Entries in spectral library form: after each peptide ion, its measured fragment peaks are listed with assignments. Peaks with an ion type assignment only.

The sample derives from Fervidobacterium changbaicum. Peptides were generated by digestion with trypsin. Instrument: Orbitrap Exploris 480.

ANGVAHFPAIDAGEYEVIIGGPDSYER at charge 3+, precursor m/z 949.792
• 120.081 (115) <Imm-F>
• 136.075 (389) <Imm-Y>
• 175.118 (165) <y1>
• 187.072 (115) <int(DA)>
• 293.113 (223) <int(EY)>
• 350.132 (59) <int(GEY)>
• 392.181 (81) <int(YEV)>
• 547.277 (78) <b11++>
• 554.258 (195) <y4>
• 611.303 (101) <b13++>
• 675.825 (132) <b14++>
• 676.326 (146) <b14++ 13C>
• 697.342 (167) <b7>
• 757.361 (86) <b15++>
• 766.334 (207) <y6>
• 821.877 (142) <b16++>
• 823.356 (499) <y7>
• 880.378 (1000) <y8>
• 978.523 (184) <b10>
• 993.458 (537) <y9>
• 1093.540 (126) <b11>
• 1106.552 (318) <y10>
• 1164.580 (101) <b12>
• 1221.589 (88) <b13>
• 1334.642 (88) <y12>
• 1350.639 (223) <b14>
Chance of being right: 99%

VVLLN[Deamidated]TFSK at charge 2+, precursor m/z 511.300
• 120.081 (754) <Imm-F>
• 129.102 (584) <y1-H2O>
• 130.086 (82) <y1-NH3>
• 147.113 (120) <y1>
• 171.149 (1000) <a2>
• 199.144 (516) <b2>
• 199.181 (56) <int(LL-CO)>
• 227.176 (44) <int(LL)>
• 234.145 (126) <y2>
• 312.229 (78) <b3>
• 381.214 (156) <y3>
• 482.259 (185) <y4>
• 579.278 (39) <y5-H2O>
• 597.289 (324) <y5>
• 692.366 (70) <y6-H2O>
• 710.374 (236) <y6>
• 823.458 (360) <y7>
• 922.526 (52) <y8>
Chance of being right: 99%